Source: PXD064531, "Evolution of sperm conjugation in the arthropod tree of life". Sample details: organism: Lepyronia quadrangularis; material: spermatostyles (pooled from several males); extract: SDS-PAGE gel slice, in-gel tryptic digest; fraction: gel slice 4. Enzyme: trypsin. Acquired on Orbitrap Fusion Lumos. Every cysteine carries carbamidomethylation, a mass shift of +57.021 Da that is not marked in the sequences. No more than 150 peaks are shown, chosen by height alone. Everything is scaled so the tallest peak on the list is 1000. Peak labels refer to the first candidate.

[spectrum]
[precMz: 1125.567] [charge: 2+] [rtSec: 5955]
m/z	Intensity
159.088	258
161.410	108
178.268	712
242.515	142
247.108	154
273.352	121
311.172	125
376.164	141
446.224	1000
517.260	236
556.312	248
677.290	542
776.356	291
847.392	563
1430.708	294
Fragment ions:
  446.224 y4+
  517.260 y5+
  677.290 y6+
  776.356 y7+
  847.392 y8+
  1430.708 y15+
  159.088 immonium W
Candidates:
#1 AAWYTAGVVGGLSAVAVCAPSDK (prob. 90%)
PTMs: only the fixed ones
Intensity explained: 65%
Cleavages seen: 6 of 22
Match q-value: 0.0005
Residues whose order the peaks leave open: A1-V8, V9-V15, P20-K23